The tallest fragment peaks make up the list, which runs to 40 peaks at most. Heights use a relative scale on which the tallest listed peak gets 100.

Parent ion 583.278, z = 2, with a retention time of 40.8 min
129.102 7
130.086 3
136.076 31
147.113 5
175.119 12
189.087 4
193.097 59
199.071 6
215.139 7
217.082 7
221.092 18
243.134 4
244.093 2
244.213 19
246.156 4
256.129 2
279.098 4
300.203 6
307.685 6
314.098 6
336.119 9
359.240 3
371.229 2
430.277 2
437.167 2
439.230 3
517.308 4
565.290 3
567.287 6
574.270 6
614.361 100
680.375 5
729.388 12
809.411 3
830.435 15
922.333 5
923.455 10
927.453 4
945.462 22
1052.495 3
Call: GYDTDPSAIAR (prob. 99%)
Mods: none
Elemental formula: C49H76N14O19
Theoretical neutral mass: 1164.5411 Da
Bond coverage: 9 of 10
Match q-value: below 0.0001
Protein's organism: Entamoeba histolytica
Measured neutral mass: 1164.541 Da
Stretches of unproven order: G1-Y2
Fragment ions: Y immonium at 136.076; y_1 at 175.119; int DT-CO at 189.087; a_2 at 193.097; int DT-H2O at 199.071; int DT at 217.082; b_2 at 221.092; y_2 at 246.156; int PSA at 256.129; int YD at 279.098; y_6^2 at 307.685; b_3 at 336.119; y_3 at 359.240; y_4 at 430.277; b_4 at 437.167; y_5 at 517.308; prec-H2O^2 at 574.270; y_6 at 614.361; y_7 at 729.388; y_8 at 830.435; y_9-H2O at 927.453; y_9 at 945.462

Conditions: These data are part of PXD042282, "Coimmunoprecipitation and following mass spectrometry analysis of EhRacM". The sample material stems from Entamoeba histolytica HM-1:IMSS. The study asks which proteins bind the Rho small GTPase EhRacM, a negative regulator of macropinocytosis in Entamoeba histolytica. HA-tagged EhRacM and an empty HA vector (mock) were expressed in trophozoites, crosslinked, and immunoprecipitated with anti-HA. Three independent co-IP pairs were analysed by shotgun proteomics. Recorded for this sample: strain: HM-1:IMSS; material: trophozoites; genotype: HA-EhRacM overexpression; treatment: DSP crosslinking; medium: BIS medium; extract: anti-HA co-immunoprecipitation eluate. The peptides result from digestion with trypsin. The mass spectrometer used for acquisition was Orbitrap Fusion Lumos.